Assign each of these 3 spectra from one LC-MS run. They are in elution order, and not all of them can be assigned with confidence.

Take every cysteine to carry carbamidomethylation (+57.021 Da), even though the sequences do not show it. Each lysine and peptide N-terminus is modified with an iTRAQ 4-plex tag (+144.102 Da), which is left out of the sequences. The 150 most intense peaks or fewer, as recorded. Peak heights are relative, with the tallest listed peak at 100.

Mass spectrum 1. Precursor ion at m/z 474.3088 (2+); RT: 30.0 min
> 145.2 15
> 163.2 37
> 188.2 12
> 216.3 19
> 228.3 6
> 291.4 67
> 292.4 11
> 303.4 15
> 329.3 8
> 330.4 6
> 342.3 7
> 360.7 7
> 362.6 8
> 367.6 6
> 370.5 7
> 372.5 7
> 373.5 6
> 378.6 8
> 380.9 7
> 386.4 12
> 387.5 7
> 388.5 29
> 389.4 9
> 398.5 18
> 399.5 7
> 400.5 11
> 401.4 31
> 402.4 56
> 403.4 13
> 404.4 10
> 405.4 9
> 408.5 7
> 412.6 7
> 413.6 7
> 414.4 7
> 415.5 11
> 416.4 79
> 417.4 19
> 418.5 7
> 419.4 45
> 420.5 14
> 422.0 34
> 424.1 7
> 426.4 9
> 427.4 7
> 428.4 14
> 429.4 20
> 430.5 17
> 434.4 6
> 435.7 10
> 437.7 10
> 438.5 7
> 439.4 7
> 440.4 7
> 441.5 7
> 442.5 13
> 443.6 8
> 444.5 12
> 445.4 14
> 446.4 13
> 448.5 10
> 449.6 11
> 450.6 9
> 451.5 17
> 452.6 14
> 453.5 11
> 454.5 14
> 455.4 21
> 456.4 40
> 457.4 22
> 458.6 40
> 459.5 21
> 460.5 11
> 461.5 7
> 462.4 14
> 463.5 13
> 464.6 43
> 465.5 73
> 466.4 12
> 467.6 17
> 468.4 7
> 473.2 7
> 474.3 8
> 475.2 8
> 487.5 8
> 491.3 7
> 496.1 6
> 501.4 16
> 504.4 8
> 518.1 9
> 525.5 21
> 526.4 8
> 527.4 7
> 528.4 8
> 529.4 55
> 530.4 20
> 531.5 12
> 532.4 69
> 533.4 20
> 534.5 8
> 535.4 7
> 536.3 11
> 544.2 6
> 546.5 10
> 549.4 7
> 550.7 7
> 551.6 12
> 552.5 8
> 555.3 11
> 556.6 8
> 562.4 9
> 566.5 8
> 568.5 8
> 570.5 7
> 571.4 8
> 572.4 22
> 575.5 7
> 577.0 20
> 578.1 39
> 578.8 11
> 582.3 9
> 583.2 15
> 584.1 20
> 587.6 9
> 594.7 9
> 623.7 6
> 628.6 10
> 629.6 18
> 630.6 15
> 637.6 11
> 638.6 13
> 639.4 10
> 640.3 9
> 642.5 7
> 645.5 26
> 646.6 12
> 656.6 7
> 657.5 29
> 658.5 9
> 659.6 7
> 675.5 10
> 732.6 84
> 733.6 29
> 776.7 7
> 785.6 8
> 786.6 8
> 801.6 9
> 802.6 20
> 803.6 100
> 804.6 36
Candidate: ASLLAGK (uncertain)
Precursor neutral mass: 946.603 Da
Peak annotations: 188.2 = a1, 291.4 = y1, 401.4 = y3-H2O, 416.4 = b3, 417.4 = b3 13C, 419.4 = y3, 420.5 = y3 13C, 465.5 = p-H2O²⁺, 529.4 = b4, 530.4 = b4 13C, 532.4 = y4, 533.4 = y4 13C, 645.5 = y5, 646.6 = y5 13C, 657.5 = b6, 658.5 = b6 13C, 732.6 = y6, 733.6 = y6 13C

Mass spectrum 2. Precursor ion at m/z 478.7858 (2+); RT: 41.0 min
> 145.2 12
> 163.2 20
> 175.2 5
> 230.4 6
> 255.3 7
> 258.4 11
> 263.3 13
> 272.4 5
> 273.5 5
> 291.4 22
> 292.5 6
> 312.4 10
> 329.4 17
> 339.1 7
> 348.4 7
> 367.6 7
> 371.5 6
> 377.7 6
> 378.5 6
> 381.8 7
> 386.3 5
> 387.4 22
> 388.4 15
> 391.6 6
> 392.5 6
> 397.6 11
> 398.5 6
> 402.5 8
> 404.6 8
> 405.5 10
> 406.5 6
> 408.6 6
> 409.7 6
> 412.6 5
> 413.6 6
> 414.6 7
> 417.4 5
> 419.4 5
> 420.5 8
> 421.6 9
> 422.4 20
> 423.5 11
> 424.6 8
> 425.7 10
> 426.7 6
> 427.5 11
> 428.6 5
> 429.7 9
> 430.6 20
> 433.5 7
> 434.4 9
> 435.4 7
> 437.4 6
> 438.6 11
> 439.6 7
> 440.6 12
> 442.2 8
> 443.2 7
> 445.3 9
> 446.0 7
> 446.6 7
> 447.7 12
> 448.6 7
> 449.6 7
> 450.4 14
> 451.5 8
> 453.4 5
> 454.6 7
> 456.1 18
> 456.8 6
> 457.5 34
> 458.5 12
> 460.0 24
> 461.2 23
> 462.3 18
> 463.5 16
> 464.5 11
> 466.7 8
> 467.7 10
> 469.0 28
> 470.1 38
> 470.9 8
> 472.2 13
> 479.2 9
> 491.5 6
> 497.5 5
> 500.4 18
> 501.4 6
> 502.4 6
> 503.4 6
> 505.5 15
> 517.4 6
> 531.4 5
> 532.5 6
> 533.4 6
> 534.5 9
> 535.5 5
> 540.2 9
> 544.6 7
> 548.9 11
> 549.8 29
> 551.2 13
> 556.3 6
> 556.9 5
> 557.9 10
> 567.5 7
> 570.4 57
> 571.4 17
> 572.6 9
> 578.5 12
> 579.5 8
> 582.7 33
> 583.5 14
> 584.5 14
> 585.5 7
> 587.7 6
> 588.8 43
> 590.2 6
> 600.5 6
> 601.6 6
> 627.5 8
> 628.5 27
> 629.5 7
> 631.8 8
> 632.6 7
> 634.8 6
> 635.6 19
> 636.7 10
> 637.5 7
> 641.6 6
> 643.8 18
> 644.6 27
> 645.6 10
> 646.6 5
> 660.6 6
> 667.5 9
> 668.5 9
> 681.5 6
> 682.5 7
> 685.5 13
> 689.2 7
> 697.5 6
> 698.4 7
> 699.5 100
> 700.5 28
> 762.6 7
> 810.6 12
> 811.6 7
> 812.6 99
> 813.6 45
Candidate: LELQGPR (uncertain)
Precursor neutral mass: 955.557 Da
Peak annotations: 175.2 = y1, 230.4 = a1, 258.4 = b1, 329.4 = y3, 387.4 = b2, 457.5 = y4, 458.5 = y4 13C, 470.1 = p-H2O²⁺, 500.4 = b3, 501.4 = b3 13C, 570.4 = y5, 571.4 = y5 13C, 628.5 = b4, 629.5 = b4 13C, 685.5 = b5, 699.5 = y6, 700.5 = y6 13C

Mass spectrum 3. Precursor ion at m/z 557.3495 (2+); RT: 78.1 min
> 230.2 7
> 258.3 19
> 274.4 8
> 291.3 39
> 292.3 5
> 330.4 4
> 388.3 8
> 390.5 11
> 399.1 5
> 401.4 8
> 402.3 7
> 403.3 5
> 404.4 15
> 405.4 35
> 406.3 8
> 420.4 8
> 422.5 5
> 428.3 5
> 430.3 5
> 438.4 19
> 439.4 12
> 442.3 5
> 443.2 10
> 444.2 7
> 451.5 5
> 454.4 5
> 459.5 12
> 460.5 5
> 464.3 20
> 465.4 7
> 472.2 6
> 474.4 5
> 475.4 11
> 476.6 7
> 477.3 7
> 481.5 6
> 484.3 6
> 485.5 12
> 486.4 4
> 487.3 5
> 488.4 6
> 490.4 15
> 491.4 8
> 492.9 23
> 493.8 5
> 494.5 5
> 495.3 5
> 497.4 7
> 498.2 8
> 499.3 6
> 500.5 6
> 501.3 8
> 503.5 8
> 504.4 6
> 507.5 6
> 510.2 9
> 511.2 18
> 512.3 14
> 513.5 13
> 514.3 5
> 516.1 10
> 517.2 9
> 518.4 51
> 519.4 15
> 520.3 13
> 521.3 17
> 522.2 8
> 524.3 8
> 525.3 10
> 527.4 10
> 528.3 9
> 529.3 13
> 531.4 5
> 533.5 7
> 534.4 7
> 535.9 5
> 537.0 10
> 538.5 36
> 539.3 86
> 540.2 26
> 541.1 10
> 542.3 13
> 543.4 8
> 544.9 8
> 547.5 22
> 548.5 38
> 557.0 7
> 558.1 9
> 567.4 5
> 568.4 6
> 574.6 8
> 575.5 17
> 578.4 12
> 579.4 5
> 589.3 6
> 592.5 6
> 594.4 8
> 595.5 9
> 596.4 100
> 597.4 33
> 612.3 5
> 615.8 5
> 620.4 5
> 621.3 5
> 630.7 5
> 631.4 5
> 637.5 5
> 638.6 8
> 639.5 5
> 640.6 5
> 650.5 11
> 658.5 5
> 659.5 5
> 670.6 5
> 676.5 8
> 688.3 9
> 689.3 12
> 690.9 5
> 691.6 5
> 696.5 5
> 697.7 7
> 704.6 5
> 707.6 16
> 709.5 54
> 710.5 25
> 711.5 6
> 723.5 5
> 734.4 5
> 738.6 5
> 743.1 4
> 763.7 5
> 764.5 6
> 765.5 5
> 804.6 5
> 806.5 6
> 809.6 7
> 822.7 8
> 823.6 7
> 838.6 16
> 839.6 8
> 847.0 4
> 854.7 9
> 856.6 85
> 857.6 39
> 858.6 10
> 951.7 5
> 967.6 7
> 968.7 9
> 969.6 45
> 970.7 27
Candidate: IFIGTFK (probable)
PTMs: only the fixed ones | Bond coverage: 6 of 6 | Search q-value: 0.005 | Precursor neutral mass: 1112.684 Da
Peak annotations: 230.2 = a1, 258.3 = b1, 291.3 = y1, 405.4 = b2, 406.3 = b2 13C, 420.4 = y2-H2O, 438.4 = y2, 490.4 = a3, 518.4 = b3, 519.4 = b3 13C, 539.3 = y3, 540.2 = y3 13C, 548.5 = p-H2O²⁺, 575.5 = b4, 578.4 = y4-H2O, 596.4 = y4, 597.4 = y4 13C, 676.5 = b5, 709.5 = y5, 710.5 = y5 13C, 838.6 = y6-H2O, 856.6 = y6, 857.6 = y6 13C

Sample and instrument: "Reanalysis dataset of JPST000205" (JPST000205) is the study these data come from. Species: Homo sapiens. Cleaved with trypsin. Spectra from LTQ Orbitrap Velos. The fragment scans are low resolution (about ±0.5 m/z).